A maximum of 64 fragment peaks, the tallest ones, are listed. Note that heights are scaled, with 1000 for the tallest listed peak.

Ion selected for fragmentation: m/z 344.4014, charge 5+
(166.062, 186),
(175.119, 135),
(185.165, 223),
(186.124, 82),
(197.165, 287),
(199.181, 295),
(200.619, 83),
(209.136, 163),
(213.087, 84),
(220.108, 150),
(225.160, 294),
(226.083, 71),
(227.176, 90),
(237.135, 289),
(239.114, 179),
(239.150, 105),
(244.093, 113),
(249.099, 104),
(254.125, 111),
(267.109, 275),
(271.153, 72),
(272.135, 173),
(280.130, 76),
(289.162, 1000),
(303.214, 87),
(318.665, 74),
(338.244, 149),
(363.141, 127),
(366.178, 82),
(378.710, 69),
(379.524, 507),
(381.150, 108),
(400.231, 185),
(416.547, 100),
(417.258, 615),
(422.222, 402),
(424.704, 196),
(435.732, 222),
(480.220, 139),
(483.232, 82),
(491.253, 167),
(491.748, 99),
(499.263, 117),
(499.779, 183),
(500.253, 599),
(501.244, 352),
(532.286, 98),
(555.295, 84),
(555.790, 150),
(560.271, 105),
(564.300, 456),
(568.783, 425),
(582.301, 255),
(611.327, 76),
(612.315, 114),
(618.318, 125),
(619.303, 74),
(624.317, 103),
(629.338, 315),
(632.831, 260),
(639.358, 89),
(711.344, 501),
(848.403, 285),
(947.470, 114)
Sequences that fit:
1) KLIVHENVRPDNRK (99%)
Mods: none | Calculated mass: 1716.9747 Da | Precursor error: -2.4 ppm | Bond coverage: 7 of 13 | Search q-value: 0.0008 | Protein: Polyribonucleotide nucleotidyltransferase (pnp, Q18BI4) | Precursor neutral mass: 1716.971 Da
Matched peaks: y3 (417.258), y9++ (564.300), y10+++ (422.222), y5 (629.338), b2-NH3 (225.160), y10++ (632.831), y3-NH3 (400.231), y8++ (499.779), y9-NH3++ (555.790), b3-NH3 (338.244), internal VHEN (480.220), internal HEN-H2O (363.141), internal ENVR (499.263), y5-NH3 (612.315), internal HEN (381.150), y10-NH3++ (624.317), y4 (532.286), y2 (303.214), y9-H2O++ (555.295), y3-NH3++ (200.619), internal VHE (366.178), internal RPDN (483.232), y5-H2O (611.327)

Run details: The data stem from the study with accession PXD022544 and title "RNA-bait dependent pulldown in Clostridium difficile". Organism: Clostridioides difficile 630. Conditions of this sample: strain: 630; material: cell lysate; extract: RNA-bait pull-down eluate (streptavidin beads). Protease used: trypsin. The instrument in this experiment was Orbitrap Fusion; ions were fragmented by HCD.